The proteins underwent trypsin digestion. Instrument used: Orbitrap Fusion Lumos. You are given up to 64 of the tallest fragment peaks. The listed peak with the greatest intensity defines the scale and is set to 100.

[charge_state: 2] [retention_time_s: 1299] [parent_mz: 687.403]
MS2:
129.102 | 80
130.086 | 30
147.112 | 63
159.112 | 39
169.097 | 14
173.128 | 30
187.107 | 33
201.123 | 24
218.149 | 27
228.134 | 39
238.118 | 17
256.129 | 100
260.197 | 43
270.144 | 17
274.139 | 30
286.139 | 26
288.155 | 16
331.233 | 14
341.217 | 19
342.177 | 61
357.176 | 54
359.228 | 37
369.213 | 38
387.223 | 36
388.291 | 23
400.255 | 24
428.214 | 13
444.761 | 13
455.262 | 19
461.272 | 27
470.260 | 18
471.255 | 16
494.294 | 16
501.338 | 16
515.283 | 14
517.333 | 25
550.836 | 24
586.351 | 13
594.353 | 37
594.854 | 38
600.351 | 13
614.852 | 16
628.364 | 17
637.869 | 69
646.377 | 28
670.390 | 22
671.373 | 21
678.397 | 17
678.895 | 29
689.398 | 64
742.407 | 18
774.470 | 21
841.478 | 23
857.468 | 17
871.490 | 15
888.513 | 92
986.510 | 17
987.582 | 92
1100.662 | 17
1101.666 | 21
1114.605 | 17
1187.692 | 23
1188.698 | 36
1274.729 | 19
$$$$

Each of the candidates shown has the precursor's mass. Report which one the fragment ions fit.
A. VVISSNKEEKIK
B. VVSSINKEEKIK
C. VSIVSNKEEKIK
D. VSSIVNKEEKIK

Select D (VSSIVNKEEKIK). Count the b and y ions that match: 13 for A, 13 for B, 16 for C and 22 for D.

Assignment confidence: 99%
Peak annotations: 147.112 y1, 260.197 y2, 388.291 y3, 517.333 y4, 646.377 y5, 774.470 y6, 888.513 y7, 444.761 y7++, 987.582 y8, 494.294 y8++, 1100.662 y9, 550.836 y9++, 1187.692 y10, 594.353 y10++, 1274.729 y11, 637.869 y11++, 187.107 b2, 274.139 b3, 387.223 b4, 857.468 b8, 986.510 b9, 1114.605 b10, 129.102 y1-H2O, 130.086 y1-NH3, 628.364 y5-H2O, 871.490 y7-NH3, 169.097 b2-H2O, 256.129 b3-H2O, 369.213 b4-H2O, 159.112 a2, 359.228 a4, 678.397 precursor-H2O++, 678.895 precursor-NH3++, 173.128 internal SI-CO, 201.123 internal SI, 270.144 internal SSI-H2O, 288.155 internal SSI, 471.255 internal VNKE, 515.283 internal KEEK, 594.854 y10++ iso1, 1101.666 y9 iso1